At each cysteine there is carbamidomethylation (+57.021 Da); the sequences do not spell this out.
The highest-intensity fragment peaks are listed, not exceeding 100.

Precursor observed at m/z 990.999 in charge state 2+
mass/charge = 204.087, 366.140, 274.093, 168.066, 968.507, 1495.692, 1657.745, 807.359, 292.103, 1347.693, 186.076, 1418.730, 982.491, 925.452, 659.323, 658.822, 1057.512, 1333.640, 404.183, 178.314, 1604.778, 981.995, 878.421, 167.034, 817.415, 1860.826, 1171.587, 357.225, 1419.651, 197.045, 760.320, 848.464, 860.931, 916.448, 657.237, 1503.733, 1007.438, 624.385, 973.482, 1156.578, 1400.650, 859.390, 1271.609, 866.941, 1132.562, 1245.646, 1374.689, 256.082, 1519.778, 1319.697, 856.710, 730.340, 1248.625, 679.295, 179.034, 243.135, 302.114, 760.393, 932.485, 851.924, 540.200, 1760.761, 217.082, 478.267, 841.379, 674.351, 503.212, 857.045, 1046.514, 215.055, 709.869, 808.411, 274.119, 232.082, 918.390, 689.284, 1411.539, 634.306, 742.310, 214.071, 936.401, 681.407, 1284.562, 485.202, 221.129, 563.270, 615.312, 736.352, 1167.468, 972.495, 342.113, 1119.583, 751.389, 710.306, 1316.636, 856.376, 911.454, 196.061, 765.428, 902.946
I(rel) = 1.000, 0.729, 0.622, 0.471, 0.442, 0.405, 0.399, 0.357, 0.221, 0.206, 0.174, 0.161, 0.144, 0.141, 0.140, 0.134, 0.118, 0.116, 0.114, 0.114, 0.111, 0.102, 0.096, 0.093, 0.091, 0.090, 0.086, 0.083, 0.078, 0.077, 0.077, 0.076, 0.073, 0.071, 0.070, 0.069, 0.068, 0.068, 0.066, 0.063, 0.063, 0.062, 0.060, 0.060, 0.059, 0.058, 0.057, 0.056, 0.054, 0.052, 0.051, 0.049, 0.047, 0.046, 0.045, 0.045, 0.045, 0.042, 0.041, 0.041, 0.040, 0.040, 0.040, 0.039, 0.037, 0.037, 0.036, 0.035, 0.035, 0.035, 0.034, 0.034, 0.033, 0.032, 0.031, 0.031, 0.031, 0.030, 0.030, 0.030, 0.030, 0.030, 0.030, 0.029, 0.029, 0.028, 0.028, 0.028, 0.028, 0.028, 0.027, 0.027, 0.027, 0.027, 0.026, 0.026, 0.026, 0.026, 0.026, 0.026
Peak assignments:
mz,ion
563.27,y5
634.31,y6 +A
1132.56,y10
1245.65,y11 +L
1374.69,y12 +E
1503.73,y13 +E
1604.78,y14 +T
866.94,y15 2+ +K
478.27,b4
736.35,b6 +EE
1119.58,b9 +LNR
1248.63,b10 +E
1347.69,b11 +V
674.35,b11 2+
1418.73,b12 +A
709.87,b12 2+
1519.78,b13 +T
760.39,b13 2+
817.42,b14 2+ +N
860.93,b15 2+ +S
925.45,b16 2+ +E
243.14,y2-H2O
751.39,b13-H2O 2+
808.41,b14-H2O 2+
851.92,b15-H2O 2+
916.45,b16-H2O 2+
221.13,a2
1319.70,a11
982.00,prec-H2O 2+
982.49,prec-NH3 2+
Putative peptide: FTKTEELNREVATNSEL (prob. 0.99)
Chemical formula: C84H137N23O32
Theoretical neutral mass: 1979.9800 Da
Intensity explained: 20%
Bond coverage: 14 of 16
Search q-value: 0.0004
From protein: Keratin, type I cytoskeletal 14 (KRT14, P02533)
Residues: 307-323
Species: Homo sapiens

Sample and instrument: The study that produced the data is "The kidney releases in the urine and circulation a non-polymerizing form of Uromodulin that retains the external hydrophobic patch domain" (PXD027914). This sample is of Homo sapiens origin. The sample: method: Orbitrap Fusion Lumos, chymotrypsin digest, EThcD. Digestion of the proteins employed chymotrypsin. Which fragmentation method? HCD.